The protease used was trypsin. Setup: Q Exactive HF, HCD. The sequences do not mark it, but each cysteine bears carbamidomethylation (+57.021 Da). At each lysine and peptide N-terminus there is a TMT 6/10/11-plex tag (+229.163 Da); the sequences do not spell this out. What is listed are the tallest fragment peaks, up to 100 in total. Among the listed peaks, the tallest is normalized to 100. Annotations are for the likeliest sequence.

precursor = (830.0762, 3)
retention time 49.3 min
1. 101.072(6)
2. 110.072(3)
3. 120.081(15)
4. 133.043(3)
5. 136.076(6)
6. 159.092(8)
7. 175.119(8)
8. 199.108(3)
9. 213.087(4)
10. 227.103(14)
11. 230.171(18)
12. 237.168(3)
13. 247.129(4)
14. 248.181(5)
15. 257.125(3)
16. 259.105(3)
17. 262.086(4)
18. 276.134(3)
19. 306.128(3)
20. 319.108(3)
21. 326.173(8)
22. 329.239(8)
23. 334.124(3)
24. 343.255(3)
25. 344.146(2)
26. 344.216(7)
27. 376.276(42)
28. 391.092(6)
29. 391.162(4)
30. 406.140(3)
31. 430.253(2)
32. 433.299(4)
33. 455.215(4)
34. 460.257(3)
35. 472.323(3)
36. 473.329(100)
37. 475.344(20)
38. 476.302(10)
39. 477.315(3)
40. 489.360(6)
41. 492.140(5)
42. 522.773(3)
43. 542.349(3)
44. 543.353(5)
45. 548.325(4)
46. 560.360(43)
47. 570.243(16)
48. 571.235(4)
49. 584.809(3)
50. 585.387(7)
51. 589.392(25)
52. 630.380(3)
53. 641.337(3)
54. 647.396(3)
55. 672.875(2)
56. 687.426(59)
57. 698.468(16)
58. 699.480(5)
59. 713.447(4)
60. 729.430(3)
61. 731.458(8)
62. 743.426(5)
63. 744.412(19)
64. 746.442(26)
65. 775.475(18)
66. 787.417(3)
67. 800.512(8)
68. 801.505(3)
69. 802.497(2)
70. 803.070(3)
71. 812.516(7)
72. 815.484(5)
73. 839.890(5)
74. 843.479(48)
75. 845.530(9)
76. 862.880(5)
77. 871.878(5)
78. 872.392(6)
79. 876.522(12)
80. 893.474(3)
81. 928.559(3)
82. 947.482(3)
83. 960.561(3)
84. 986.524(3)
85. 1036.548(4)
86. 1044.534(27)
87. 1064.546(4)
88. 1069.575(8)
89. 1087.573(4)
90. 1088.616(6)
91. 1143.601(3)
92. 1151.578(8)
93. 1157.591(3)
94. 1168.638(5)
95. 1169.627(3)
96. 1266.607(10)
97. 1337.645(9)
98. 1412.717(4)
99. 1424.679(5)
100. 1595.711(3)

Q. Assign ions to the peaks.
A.
immonium F 120.08
immonium C(cam) 133.04
immonium W 159.09
whole tag 230.17
y2²⁺ 237.17
internal SGN 259.11
internal TC 262.09
internal M(ox)W-CO 306.13
internal GNM(ox) 319.11
b1 329.24
internal M(ox)W 334.12
y1 376.28
internal CDD 391.09
internal SGNM(ox) 406.14
y2 473.33
b2 476.30
internal TCDD 492.14
y3-H2O 542.35
y3 560.36
b3 589.39
y4 746.44
b4 775.48
b5 876.52
y5 893.47
b6 1036.55
y7 1064.55
y8-CH4SO 1087.57
b7 1151.58
b8 1266.61
b9 1337.65
b10 1424.68

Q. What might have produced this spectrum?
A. VFIWTCDDASGNM(ox)WSPK
Chance of being right: 0.99

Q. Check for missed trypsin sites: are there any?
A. Zero missed sites.

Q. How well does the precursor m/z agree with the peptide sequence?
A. Against the calculated m/z of 830.0729, the error is +4.0 ppm.

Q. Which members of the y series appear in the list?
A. y1, y2, y3, y4, y5 and y7.